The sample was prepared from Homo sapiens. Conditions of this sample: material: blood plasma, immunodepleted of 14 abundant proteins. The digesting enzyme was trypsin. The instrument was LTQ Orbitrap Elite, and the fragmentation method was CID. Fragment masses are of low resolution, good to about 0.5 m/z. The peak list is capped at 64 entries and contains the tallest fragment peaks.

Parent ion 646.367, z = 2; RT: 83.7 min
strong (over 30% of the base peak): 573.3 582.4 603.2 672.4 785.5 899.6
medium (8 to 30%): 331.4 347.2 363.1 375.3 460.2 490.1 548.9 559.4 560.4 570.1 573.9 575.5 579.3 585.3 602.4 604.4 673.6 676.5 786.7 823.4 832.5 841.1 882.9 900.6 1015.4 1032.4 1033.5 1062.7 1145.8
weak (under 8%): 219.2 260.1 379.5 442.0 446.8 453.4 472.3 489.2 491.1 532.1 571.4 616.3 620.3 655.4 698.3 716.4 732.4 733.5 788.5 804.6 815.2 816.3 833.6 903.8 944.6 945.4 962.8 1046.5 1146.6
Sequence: FKVGT[Formyl]DGVITVK
Match confidence: doubtful
Other candidates: [Formyl]-FKVGTDGVITVK (doubtful)
The doubt is over which residue is modified.
Identified fragments under the best match: {"347.2": "y3 or a3", "375.3": "b3", "460.2": "y4", "559.4": "y5", "560.4": "y5 iso1", "573.3": "y11^2+ or b11^2+", "616.3": "y6", "676.5": "b6", "716.4": "b7-NH3", "733.5": "b7", "832.5": "b8", "833.6": "b8 iso1", "1046.5": "b10", "1145.8": "b11", "1146.6": "b11 iso1"}